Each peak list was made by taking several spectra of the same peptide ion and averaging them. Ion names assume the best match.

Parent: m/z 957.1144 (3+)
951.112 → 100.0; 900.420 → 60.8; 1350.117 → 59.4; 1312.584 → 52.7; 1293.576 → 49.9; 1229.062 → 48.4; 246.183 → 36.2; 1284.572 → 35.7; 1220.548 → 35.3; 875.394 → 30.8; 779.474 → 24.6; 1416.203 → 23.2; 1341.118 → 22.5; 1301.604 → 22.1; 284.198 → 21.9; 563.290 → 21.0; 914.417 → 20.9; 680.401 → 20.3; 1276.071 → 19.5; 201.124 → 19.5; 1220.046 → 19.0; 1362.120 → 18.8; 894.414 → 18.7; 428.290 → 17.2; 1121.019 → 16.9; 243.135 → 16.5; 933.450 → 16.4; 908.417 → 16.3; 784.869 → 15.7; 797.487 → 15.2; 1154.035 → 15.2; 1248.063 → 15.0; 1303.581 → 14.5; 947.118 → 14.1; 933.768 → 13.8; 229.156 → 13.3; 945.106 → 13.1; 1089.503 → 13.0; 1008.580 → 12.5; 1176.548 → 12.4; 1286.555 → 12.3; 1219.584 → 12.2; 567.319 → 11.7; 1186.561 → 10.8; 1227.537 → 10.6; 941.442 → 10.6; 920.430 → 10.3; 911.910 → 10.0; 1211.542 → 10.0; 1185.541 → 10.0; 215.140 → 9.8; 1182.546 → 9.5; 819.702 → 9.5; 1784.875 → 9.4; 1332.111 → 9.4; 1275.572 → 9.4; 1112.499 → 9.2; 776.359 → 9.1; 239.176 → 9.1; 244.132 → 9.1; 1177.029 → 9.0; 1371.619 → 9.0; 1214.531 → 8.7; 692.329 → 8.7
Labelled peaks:
parent-H2O^3+: 951.112
y23^3+: 900.420
y23^2+: 1350.117
b23^2+: 1312.584
y22^2+: 1293.576
y21^2+: 1229.062
y2: 246.183
b12-NH3: 1284.572
y21-NH3^2+: 1220.548
y23-H2O^2+: 1341.118
b12: 1301.604
b3: 284.198
y5: 563.290
y21-H2O^2+: 1220.046
b24^2+: 1362.120
y19^2+: 1121.019
IE internal: 243.135
y24^3+: 933.450
y13^2+: 784.869
b20^2+: 1154.035
b22^2+: 1248.063
b23-H2O^2+: 1303.581
y2-NH3: 229.156
b19^2+: 1089.503
y20-H2O^2+: 1176.548
b11: 1186.561
y15^2+: 920.430
b16^2+: 911.910
y20^2+: 1185.541
IE-CO internal: 215.140
b21^2+: 1182.546
y19-NH3^2+: 1112.499
y13-NH3^2+: 776.359
y20-NH3^2+: 1177.029
y10: 1214.531
y6: 692.329
Call: AVIESENSAERDQLLENLQEGMEVK and a potassium ion in place of a proton (+37.956 Da), position not fixed by the fragments
Reliability: confident
Protein match: Small ribosomal subunit protein bS1 (rpsA, P0AG67)
Position in protein: 172-196
Taxon: Escherichia coli

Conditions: The biological source of the sample is Escherichia coli. Fragmentation type: HCD.